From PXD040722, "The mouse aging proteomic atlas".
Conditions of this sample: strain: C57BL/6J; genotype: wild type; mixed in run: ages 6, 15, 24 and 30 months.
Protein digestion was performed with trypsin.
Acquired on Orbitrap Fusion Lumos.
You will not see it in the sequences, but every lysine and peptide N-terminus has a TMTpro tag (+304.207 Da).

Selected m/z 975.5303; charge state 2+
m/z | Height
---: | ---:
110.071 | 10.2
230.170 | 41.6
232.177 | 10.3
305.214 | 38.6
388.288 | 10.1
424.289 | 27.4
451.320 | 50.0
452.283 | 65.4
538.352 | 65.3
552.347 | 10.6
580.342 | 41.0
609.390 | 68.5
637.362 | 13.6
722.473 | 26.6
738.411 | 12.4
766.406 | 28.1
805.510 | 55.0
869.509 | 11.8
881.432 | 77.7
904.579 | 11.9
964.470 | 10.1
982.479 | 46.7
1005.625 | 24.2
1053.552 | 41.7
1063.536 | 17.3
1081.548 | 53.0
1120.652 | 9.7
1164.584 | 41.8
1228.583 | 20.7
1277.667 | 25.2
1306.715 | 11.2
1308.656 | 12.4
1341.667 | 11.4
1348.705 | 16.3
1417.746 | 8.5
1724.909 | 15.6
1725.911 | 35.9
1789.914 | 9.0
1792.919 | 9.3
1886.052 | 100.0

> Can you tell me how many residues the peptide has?
Residue count: 12.

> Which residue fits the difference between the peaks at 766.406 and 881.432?
The match is aspartate (D): gap 115.026, residue mass 115.027.

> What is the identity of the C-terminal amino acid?
It is lysine (K).

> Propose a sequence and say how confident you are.
#1 FQGEDTVM[Oxidation]IASK (confident)

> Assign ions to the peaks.
451.32 y1+
538.35 y2+
609.39 y3+
722.47 y4+
869.51 y5+
452.28 b1+
580.34 b2+
637.36 b3+
766.41 b4+
881.43 b5+
982.48 b6+
1081.55 b7+
1228.58 b8+
1341.67 b9+
805.51 y5-CH4SO+
904.58 y6-CH4SO+
1005.63 y7-CH4SO+
1120.65 y8-CH4SO+
1306.72 y10-CH4SO+
964.47 b6-H2O+
1063.54 b7-H2O+
1164.58 b8-CH4SO+
1277.67 b9-CH4SO+
1348.71 b10-CH4SO+
424.29 a1+
552.35 a2+
738.41 a4+
1053.55 a7+
305.21 tag ion

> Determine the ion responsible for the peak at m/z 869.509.
What appears at m/z 869.509 is y5+, namely the last 5 residues (MIASK), charge 1+.

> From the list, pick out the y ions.
y1, y2, y3, y4 and y5.

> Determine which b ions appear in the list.
b1, b2, b3, b4, b5, b6, b7, b8 and b9.

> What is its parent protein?
Kinesin-1 heavy chain (Kif5b, Q61768), residues 33 to 44.